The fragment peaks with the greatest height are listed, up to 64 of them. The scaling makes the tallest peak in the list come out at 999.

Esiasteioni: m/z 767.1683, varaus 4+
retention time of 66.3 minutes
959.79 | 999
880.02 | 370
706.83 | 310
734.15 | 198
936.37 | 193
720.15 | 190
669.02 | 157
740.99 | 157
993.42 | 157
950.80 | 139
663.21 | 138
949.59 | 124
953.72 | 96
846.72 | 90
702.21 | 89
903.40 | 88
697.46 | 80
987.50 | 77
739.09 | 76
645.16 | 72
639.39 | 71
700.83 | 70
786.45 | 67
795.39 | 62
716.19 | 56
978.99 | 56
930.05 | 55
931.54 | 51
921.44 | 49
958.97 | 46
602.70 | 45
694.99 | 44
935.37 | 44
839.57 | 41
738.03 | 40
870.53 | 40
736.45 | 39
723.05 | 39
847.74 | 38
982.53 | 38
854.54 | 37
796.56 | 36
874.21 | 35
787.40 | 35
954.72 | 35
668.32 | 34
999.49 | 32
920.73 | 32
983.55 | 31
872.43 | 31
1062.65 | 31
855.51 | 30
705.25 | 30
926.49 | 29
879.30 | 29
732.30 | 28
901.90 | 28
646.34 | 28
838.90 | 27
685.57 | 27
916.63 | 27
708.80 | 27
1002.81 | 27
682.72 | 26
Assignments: b18+++ (669.02), b19+++ (706.83), b22+++ (846.72), b8 (854.54), y24+++ (880.02), b16++ (903.40), y9 (949.59), b9 (982.53), y10 (1062.65)
Likeliest peptide: DLAERGVIQKVDQHSKQAIYTRVPAATA [secure]
Mods: none; Theoretical neutral mass: 3064.6418 Da; Bonds covered: 7 of 27; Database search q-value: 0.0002; Source protein: Small ribosomal subunit protein eS25A (rps2502, P79009); Position in protein: 62-89; Residues whose order the peaks leave open: D1-E4, R5-I8, K10-K16, Q17-A18, Y20-R22, V23-A28

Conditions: Sample species: Schizosaccharomyces pombe OY26. Sample conditions: strain: oy26; material: whole cell lysate; extract: in-gel digest with AspN. Protein digestion was performed with Asp-N. Instrument = LTQ Orbitrap Elite; fragmentation = CID. Fragment masses are of low resolution, good to about 0.5 m/z.